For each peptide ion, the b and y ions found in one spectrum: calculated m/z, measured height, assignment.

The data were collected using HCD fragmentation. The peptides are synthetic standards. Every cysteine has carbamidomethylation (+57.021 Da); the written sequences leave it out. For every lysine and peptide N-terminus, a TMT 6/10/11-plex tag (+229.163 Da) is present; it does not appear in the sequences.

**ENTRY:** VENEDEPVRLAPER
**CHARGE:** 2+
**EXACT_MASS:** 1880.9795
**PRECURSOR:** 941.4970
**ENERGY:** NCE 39
175.119	78.0% "y1+"
304.162	3.0% "y2+"
329.239	50.0% "b1+"
401.214	26.0% "y3+"
458.281	44.0% "b2+"
469.283	16.0% "y8++"
472.251	20.0% "y4+"
533.804	23.0% "y9++"
572.324	20.0% "b3+"
585.336	24.0% "y5+"
591.317	5.0% "y10++"
649.333	10.0% "b9++"
701.367	21.0% "b4+"
705.875	3.0% "b10++"
712.860	9.0% "y12++"
741.393	7.0% "b11++"
789.920	3.0% "b12++"
816.394	100.0% "b5+"
854.441	15.0% "b13++"
937.558	15.0% "y8+"
945.436	41.0% "b6+"
1042.489	2.0% "b7+"
1066.600	13.0% "y9+"
1141.557	5.0% "b8+"
1181.627	2.0% "y10+"
1297.659	2.0% "b9+"

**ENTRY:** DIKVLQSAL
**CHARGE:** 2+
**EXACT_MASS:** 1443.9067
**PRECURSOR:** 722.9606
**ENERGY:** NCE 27
132.102	1.0% "y1+"
203.139	1.0% "y2+"
290.171	2.0% "y3+"
345.197	10.0% "b1+"
418.230	4.0% "y4+"
457.807	11.0% "b4++"
458.281	4.0% "b2+"
514.349	22.0% "b5++"
531.314	2.0% "y5+"
578.379	63.0% "b6++"
621.895	51.0% "b7++"
657.413	100.0% "b8++"
815.539	3.0% "b3+"
914.608	3.0% "b4+"
987.640	3.0% "y7+"
1100.724	5.0% "y8+"
1155.750	2.0% "b6+"

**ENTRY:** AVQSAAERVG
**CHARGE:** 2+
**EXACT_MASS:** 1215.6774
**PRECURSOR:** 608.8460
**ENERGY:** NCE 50
175.108	10.0% "y2+"
301.207	100.0% "b1+"
331.209	39.0% "y3+"
400.276	65.0% "b2+"
460.251	6.0% "y4+"
528.334	54.0% "b3+"
531.289	6.0% "y5+"
602.326	7.0% "y6+"
615.366	57.0% "b4+"
686.403	35.0% "b5+"
689.358	7.0% "y7+"
757.441	13.0% "b6+"
817.416	6.0% "y8+"
886.483	5.0% "b7+"
916.485	5.0% "y9+"

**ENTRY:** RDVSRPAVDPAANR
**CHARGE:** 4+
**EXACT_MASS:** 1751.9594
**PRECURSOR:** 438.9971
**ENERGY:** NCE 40
175.119	37.0% "y1+"
193.639	9.0% "b1++"
251.153	23.0% "b2++"
264.648	8.0% "y5++"
281.838	3.0% "b5+++"
289.162	7.0% "y2+"
300.687	3.0% "b3++"
314.189	3.0% "b6+++"
337.868	9.0% "b7+++"
344.203	4.0% "b4++"
360.199	31.0% "y3+"
370.891	5.0% "b8+++"
386.271	2.0% "b1+"
409.233	73.0% "b9+++"
422.254	6.0% "b5++"
431.236	40.0% "y4+"
441.584	10.0% "b10+++"
465.263	1.0% "b11+++"
470.780	3.0% "b6++"
501.298	4.0% "b2+"
506.298	9.0% "b7++"
528.289	100.0% "y5+"
555.833	6.0% "b8++"
600.367	1.0% "b3+"
613.346	39.0% "b9++"
626.841	2.0% "y12++"
643.316	3.0% "y6+"
661.873	2.0% "b10++"
687.399	3.0% "b4+"
697.391	3.0% "b11++"
742.384	1.0% "y7+"
813.421	1.0% "y8+"
910.474	3.0% "y9+"

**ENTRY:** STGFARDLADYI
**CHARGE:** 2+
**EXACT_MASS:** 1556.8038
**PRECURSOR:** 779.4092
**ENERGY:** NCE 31
132.102	2.0% "y1+"
295.165	4.0% "y2+"
317.202	4.0% "b1+"
418.250	2.0% "b2+"
425.243	3.0% "b6++"
475.271	2.0% "b3+"
482.756	15.0% "b7++"
539.298	3.0% "b8++"
574.817	4.0% "b9++"
622.340	3.0% "b4+"
632.330	100.0% "b10++"
693.377	3.0% "b5+"
713.862	10.0% "b11++"
1083.547	1.0% "y9+"
1241.616	2.0% "y11+"

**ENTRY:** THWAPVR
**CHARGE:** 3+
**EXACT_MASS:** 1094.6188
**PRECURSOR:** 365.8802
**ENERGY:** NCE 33
175.119	100.0% "y1+"
186.124	6.9% "y3++"
234.642	6.9% "b2++"
274.187	10.3% "y2+"
327.682	17.2% "b3++"
331.218	31.0% "b1+"
363.200	10.3% "b4++"
371.240	75.9% "y3+"
442.277	55.2% "y4+"
468.277	79.3% "b2+"
628.357	17.2% "y5+"

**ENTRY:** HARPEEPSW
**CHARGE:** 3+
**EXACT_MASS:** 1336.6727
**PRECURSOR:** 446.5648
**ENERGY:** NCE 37
205.097	44.0% "y1+"
292.129	8.0% "y2+"
297.687	17.0% "b3++"
346.214	5.0% "b4++"
367.229	15.0% "b1+"
410.735	99.0% "b5++"
438.266	11.0% "b2+"
475.256	100.0% "b6++"
523.783	55.0% "b7++"
567.299	26.0% "b8++"
594.367	5.0% "b3+"
820.463	20.0% "b5+"

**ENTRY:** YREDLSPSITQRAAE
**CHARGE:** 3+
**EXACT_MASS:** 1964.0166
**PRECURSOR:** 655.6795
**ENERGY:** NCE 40
148.060	6.0% "y1+"
219.098	3.0% "y2+"
275.171	6.0% "b2++"
339.692	4.0% "b3++"
393.234	3.0% "b1+"
397.206	100.0% "b4++"
446.236	4.0% "y4+"
453.748	6.0% "b5++"
486.759	3.0% "y9++"
497.264	10.0% "b6++"
574.294	10.0% "y5+"
589.306	17.0% "b8++"
645.848	7.0% "b9++"
675.342	18.0% "y6+"
696.372	6.0% "b10++"
760.401	4.0% "b11++"
788.426	11.0% "y7+"
793.404	7.0% "b4+"
875.458	16.0% "y8+"
906.488	7.0% "b5+"
972.511	22.0% "y9+"
993.520	3.0% "b6+"
1059.543	4.0% "y10+"
1172.627	6.0% "y11+"
1177.605	4.0% "b8+"

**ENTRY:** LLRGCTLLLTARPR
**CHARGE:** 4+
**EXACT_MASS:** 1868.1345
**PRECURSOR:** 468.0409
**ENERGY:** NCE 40
175.119	83.1% "y1+"
250.159	9.9% "y4++"
272.172	46.5% "y2+"
300.682	7.0% "y5++"
306.723	14.1% "b3++"
343.254	94.4% "b1+"
357.224	23.9% "y6++"
413.767	33.8% "y7++"
415.249	12.7% "b5++"
428.273	7.0% "y3+"
456.338	31.0% "b2+"
465.773	73.2% "b6++"
470.309	25.3% "y8++"
499.310	14.1% "y4+"
509.636	8.5% "y13+++"
520.832	21.1% "y9++"
522.315	100.0% "b7++"
533.331	8.5% "b12+++"
578.857	64.8% "b8++"
600.358	35.2% "y5+"
600.848	7.0% "y10++"
629.358	18.3% "y11++"
669.461	4.2% "b4+"
685.923	5.6% "b10++"
713.442	26.8% "y6+"
721.442	5.6% "b11++"
826.526	9.9% "y7+"
930.539	8.5% "b6+"
1043.623	14.1% "b7+"